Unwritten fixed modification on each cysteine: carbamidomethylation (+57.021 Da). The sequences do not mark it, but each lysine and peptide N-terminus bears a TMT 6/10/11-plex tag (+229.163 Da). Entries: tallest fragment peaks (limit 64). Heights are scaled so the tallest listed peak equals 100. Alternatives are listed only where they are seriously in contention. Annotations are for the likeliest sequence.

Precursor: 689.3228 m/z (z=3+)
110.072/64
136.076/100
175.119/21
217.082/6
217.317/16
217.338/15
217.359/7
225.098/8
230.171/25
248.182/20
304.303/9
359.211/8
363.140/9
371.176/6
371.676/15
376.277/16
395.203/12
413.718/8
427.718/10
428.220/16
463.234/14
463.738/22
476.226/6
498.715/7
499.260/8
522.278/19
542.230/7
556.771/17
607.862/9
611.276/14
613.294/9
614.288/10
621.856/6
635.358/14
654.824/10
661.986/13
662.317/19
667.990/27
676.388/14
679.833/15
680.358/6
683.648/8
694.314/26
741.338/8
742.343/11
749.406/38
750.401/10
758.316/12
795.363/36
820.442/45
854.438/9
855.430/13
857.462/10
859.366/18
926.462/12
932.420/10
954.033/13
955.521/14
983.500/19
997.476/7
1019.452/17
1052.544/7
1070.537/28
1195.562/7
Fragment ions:
ion	m/z
immonium H	110.072
immonium Y	136.076
y1	175.119
internal SE	217.082
internal SH	225.098
whole tag	230.171
b1	359.211
y3	395.203
y8(2+)	498.715
b2	522.278
y9(2+)	542.230
y5	611.276
b3	635.358
b9(2+)	654.824
precursor-CH4SO(3+)	667.990
precursor-NH3(3+)	683.648
y6-CH4SO	694.314
b4	749.406
y6	758.316
y7-CH4SO	795.363
b5	820.442
y7	859.366
y8-CH4SO	932.420
b6	983.500
y9-CH4SO	1019.452
b7-H2O	1052.544
b7	1070.537
What it could be:
1) EYINAYSHTM[Oxidation]SEYGR (prob. 99%)
Mass error: +2.5 ppm; Backbone bonds with an ion: 12 of 14; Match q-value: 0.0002; From protein: Syntaxin-18 (Stx18, Q68FW4); Position in protein: 73-87; Protein's organism: Rattus norvegicus; Precursor neutral mass: 2064.947 Da; Order taken from the database: S11-E12, Y13-G14

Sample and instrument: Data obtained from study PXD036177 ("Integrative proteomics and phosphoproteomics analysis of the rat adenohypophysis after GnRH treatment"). Sample from Rattus norvegicus. The sample: material: adenohypophysis; multiplexed conditions: negative control and GnRH (gonadorelin) treated. For digestion, trypsin was used. Setup: Q Exactive HF, HCD.